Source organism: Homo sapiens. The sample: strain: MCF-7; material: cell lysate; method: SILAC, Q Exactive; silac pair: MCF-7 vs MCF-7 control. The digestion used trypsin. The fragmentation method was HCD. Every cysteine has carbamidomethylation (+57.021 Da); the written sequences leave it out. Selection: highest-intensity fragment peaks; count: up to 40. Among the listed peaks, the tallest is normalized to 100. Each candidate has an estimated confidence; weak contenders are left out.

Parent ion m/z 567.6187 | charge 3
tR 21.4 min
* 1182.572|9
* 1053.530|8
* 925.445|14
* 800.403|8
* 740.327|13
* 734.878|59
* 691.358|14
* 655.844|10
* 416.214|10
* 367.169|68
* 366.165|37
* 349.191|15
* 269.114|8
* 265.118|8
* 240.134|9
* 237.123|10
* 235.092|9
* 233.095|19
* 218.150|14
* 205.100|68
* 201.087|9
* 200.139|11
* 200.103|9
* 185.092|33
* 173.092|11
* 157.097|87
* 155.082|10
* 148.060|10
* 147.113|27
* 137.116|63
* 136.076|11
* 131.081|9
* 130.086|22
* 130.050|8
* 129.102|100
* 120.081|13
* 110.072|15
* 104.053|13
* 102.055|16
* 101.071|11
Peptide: TMSAKEKGKFEDMAK
How sure: confident, 99%
Elemental formula: C72H121N19O24S2 | Theoretical neutral mass: 1699.8273 Da | Share of listed intensity explained: 52% | Cleavages seen: 11 of 14 | Neutral mass: 1699.834 Da
Peaks accounted for: 147.11: y1, 218.15: y2, 349.19: y3, 740.33: y6, 925.45: y8, 1053.53: y9, 1182.57: y10, 655.84: y11^2, 691.36: y12^2, 734.88: y13^2, 800.40: y14^2, 233.10: b2, 129.10: y1-H2O, 130.09: y1-NH3, 200.14: y2-H2O, 205.10: a2, 416.21: internal SAKE, 102.06: E immonium, 104.05: M immonium, 120.08: F immonium